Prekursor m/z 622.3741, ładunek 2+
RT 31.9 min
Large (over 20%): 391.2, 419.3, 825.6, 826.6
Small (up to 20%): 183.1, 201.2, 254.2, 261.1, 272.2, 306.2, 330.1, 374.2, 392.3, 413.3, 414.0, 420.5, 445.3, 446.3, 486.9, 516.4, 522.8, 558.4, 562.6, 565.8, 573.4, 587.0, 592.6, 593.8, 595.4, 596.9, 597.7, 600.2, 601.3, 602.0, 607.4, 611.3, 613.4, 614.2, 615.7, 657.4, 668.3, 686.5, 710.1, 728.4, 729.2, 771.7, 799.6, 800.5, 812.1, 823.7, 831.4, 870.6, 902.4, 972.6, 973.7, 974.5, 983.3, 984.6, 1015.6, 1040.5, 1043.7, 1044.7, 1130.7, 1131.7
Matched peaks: 183.1 [b2-H2O]; 201.2 [b2]; 254.2 [b3-H2O]; 261.1 [y2]; 272.2 [b3]; 374.2 [y3]; 391.2 [a4]; 413.3 [y8++]; 419.3 [b4]; 420.5 [b4 M+1]; 445.3 [y4]; 446.3 [y4 M+1]; 486.9 [y9++]; 516.4 [b5]; 558.4 [y5]; 565.8 [y11++]; 613.4 [precursor-H2O++]; 657.4 [y6]; 668.3 [b7-H2O]; 686.5 [b7]; 728.4 [y7]; 799.6 [b8]; 800.5 [b8 M+1]; 825.6 [y8]; 826.6 [y8 M+1]; 870.6 [b9]; 972.6 [y9]; 973.7 [y9 M+1]; 1043.7 [y10]; 1130.7 [y11]; 1131.7 [y11 M+1]
Candidate: ISAFPAVLAINK - near certain, 99%
Mods: none | Precursor mass error: +0.0 ppm | Share of listed intensity explained: 74% | Backbone bonds with an ion: 10 of 11 | Order not shown by the fragments: N11-K12

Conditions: Species: Eubacterium limosum. Anaerobic cultures harvested at OD600 0.45; cryogrinding, RIPA and urea/thiourea lysis, TCA precipitation, trypsin digestion; 2D LC (high-pH C18, 8 fractions, then low-pH C18) on Orbitrap Fusion with CID/ETD ion-trap MS2. The protease here was trypsin. Spectra from Orbitrap Fusion. Fragment masses are of low resolution, good to about 0.5 m/z.